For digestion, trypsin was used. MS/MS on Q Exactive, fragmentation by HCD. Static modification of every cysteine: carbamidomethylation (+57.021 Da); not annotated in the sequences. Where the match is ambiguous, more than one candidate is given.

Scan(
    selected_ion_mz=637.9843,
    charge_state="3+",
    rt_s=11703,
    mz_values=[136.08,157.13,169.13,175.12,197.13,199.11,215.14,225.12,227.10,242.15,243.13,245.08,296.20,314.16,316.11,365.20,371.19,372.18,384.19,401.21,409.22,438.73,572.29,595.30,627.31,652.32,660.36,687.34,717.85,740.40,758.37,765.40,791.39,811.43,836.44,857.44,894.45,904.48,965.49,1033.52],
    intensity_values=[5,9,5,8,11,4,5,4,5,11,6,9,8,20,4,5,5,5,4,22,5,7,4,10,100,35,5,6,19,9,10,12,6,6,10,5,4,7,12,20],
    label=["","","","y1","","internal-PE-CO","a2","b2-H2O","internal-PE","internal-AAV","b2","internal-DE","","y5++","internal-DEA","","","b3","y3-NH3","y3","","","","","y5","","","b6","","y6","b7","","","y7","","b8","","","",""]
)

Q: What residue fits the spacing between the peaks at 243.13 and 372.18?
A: Peak-to-peak difference 129.05; matches glutamate (E), residue mass 129.04.

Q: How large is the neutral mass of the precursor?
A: 1910.931 Da, i.e. (m/z − 1.00728) × 3.

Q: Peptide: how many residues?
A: 17 residues long.

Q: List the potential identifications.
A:
- IEELMAAVDEAIPEPER: 0.99

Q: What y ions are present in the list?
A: y1, y3, y5, y6 and y7.